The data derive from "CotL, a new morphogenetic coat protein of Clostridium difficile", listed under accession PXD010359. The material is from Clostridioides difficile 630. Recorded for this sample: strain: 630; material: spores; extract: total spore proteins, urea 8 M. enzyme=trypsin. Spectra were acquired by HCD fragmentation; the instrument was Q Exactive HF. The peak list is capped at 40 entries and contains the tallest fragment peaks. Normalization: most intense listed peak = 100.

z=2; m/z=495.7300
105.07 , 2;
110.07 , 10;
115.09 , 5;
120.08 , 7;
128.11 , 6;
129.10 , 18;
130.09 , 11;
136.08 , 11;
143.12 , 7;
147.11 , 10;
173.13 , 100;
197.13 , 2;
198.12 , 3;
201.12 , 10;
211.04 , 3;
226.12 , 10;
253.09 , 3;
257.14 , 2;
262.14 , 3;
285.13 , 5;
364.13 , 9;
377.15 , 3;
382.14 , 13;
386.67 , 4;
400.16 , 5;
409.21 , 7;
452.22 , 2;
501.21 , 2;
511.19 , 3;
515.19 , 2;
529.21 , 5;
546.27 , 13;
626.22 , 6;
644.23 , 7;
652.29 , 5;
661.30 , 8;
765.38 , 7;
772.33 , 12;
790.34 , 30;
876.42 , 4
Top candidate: SIEDHFDK, very strong
Modifications: none | Molecular formula: C43H63N11O16 | Theoretical neutral mass: 989.4454 Da | Share of listed intensity explained: 77% | Precursor neutral mass: 989.445 Da
Peaks accounted for:
105.07 , 2 (n/a);
110.07 , 10 (imm(H));
115.09 , 5 (n/a);
120.08 , 7 (imm(F));
128.11 , 6 (n/a);
129.10 , 18 (y(1)-H2O);
130.09 , 11 (y(1)-NH3);
136.08 , 11 (n/a);
143.12 , 7 (n/a);
147.11 , 10 (y(1));
173.13 , 100 (a(2));
197.13 , 2 (n/a);
198.12 , 3 (n/a);
201.12 , 10 (b(2));
211.04 , 3 (n/a);
226.12 , 10 (n/a);
253.09 , 3 (DH internal);
257.14 , 2 (HF-CO internal);
262.14 , 3 (y(2));
285.13 , 5 (HF internal);
364.13 , 9 (EDH-H2O internal);
377.15 , 3 (n/a);
382.14 , 13 (EDH internal);
386.67 , 4 (y(6)-H2O++);
400.16 , 5 (DHF internal);
409.21 , 7 (y(3));
452.22 , 2 (y(7)++);
501.21 , 2 (n/a);
511.19 , 3 (n/a);
515.19 , 2 (DHFD internal);
529.21 , 5 (EDHF internal);
546.27 , 13 (y(4));
626.22 , 6 (n/a);
644.23 , 7 (n/a);
652.29 , 5 (n/a);
661.30 , 8 (y(5));
765.38 , 7 (n/a);
772.33 , 12 (y(6)-H2O);
790.34 , 30 (y(6));
876.42 , 4 (n/a)